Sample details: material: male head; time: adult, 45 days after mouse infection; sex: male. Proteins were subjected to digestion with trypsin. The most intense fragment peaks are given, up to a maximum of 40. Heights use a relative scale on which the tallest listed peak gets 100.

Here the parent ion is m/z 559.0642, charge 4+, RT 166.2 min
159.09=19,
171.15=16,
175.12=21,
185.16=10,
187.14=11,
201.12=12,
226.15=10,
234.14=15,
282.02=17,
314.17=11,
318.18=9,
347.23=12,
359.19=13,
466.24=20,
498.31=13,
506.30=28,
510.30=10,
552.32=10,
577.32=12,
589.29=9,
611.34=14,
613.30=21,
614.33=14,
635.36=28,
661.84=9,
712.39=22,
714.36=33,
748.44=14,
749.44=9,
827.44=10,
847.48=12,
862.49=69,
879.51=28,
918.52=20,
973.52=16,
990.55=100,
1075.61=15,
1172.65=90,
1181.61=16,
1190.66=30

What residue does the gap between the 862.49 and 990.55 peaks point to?
Spacing 128.06 -> glutamine (Q), residue mass 128.06.

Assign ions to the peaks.
201.12 = internal IS, 234.14 = y2, 318.18 = b5^2, 347.23 = y3, 498.31 = b4, 510.30 = y4, 552.32 = b9^2, 611.34 = y5, 635.36 = b5, 712.39 = y6, 748.44 = b6, 862.49 = b7, 973.52 = b8-NH3, 990.55 = b8, 1172.65 = b10-H2O, 1190.66 = b10

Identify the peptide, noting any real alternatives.
LRLDHLNQISLAFTTYLSK [0.99]
Probable co-eluting peptide: IPGPKPWALTFSFGR [z=3] - 175.12 = y1, 466.24 = y4, 613.30 = y5, 714.36 = y6, 827.44 = y7, 847.48 = b8, 1181.61 = y10